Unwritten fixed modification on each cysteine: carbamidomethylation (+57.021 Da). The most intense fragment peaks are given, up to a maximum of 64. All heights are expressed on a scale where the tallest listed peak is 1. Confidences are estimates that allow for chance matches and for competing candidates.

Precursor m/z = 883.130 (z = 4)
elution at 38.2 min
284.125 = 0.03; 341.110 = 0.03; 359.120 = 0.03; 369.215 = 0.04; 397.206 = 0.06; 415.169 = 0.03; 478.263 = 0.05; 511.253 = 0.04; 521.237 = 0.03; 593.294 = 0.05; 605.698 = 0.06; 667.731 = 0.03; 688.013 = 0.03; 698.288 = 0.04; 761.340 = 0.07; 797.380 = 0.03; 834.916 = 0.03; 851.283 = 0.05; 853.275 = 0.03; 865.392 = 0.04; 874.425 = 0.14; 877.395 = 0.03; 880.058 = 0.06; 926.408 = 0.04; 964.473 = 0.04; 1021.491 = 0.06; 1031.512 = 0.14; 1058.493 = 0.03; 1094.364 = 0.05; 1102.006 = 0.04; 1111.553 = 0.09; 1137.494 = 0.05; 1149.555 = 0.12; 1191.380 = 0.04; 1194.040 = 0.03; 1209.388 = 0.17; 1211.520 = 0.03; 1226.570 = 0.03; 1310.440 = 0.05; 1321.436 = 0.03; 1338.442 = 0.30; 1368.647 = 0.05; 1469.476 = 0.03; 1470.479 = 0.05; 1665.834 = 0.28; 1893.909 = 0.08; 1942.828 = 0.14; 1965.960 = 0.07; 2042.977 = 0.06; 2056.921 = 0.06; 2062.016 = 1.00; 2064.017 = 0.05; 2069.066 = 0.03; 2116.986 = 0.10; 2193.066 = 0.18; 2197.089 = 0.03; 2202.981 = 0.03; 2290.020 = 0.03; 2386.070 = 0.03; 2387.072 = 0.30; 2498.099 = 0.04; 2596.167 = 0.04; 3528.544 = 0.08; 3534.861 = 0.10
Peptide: SHCIAEVENDEMPADLPSLAADFVESKDVCK, carrying an iron(III) ion in place of three protons (+52.911 Da) at an undetermined site
Conf.: tentative, 40%
Labelled peaks: 521.237 y4; 865.392 y7; 964.473 y8; 1111.553 y9; 1226.570 y10; 1368.647 y12; 1665.834 y15; 1893.909 y17; 2062.016 y19; 1031.512 y19^2; 688.013 y19^3; 2193.066 y20; 698.288 b6; 926.408 b8; 1191.380 b10-NH3; 284.125 int. PAD; 369.215 int. PSLA; 397.206 int. PADL

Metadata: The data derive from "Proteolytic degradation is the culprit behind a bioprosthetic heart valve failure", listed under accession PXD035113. In terms of species, the sample is from Homo sapiens. The enzyme used for digestion was trypsin. Which instrument? maXis.